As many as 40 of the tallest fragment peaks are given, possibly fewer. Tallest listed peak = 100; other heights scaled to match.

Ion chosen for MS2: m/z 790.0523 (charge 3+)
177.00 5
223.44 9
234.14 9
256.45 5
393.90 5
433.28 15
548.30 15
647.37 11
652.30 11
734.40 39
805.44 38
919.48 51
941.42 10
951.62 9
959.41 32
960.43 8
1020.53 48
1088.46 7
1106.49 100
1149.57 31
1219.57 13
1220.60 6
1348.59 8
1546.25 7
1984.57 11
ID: EGSQHLSYGFIETNASVDKASK 99%
PTMs: none | Backbone bonds with an ion: 12 of 21 | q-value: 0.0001 | Source protein: A-type ATP synthase subunit D (atpD, A0A060HTX6) | Position in protein: 112-133 | Protein's organism: Nitrososphaera viennensis | Measured neutral mass: 2367.135 Da | Order taken from the database: E1-L6, S7-G9, K19-A20, S21-K22
Peak labels: y2 at 234.14, y4 at 433.28, y5 at 548.30, y6 at 647.37, y7 at 734.40, y8 at 805.44, y9 at 919.48, y10 at 1020.53, y11 at 1149.57, b6 at 652.30, b9 at 959.41, b10 at 1106.49, b11 at 1219.57

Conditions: Sample origin: Nitrososphaera viennensis EN76. Enzyme: trypsin. Spectrometer: Q Exactive Plus. Processing: isotope clusters collapsed and converted to charge 1; other peaks left as measured.